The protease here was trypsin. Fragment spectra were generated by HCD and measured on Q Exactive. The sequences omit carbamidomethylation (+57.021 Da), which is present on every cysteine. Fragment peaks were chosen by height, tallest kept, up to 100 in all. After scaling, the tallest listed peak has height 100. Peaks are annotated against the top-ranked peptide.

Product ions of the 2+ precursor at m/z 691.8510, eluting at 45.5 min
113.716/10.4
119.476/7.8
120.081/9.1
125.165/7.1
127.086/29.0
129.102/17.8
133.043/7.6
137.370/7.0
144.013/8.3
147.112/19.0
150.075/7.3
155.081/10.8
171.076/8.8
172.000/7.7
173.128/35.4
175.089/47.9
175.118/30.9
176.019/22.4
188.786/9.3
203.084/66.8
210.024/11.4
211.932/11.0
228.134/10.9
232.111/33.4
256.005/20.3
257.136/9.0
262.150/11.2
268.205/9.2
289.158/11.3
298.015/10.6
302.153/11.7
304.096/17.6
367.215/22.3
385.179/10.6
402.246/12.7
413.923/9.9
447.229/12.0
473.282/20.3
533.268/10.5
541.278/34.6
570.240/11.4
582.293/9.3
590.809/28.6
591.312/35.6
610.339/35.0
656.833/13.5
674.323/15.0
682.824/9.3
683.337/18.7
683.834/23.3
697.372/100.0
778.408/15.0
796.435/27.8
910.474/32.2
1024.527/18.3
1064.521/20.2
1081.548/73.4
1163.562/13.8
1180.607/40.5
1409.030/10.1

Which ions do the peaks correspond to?
175.118 y1; 289.158 y2; 402.246 y3; 473.282 y4; 610.339 y5; 697.372 y6; 796.435 y7; 910.474 y8; 1024.527 y9; 1081.548 y10; 541.278 y10²⁺; 1180.607 y11; 590.809 y11²⁺; 203.084 b2; 302.153 b3; 447.229 y8-NH3²⁺; 1064.521 y10-NH3; 582.293 y11-NH3²⁺; 570.240 b6-NH3; 175.089 a2; 683.337 precursor-NH3²⁺; 228.134 int(LN); 385.179 int(VGNN); 591.312 y11²⁺ iso1; 683.834 precursor-NH3²⁺ iso1

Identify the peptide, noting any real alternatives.
AMVGNNVSHALNR - 0.99

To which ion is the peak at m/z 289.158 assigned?
Peak m/z 289.158 -> y2: the last 2 residues (NR), charge 1+.

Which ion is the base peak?
Assignment for m/z 697.372: y6, i.e. the last 6 residues (SHALNR), charge 1+.

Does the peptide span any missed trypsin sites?
No missed sites.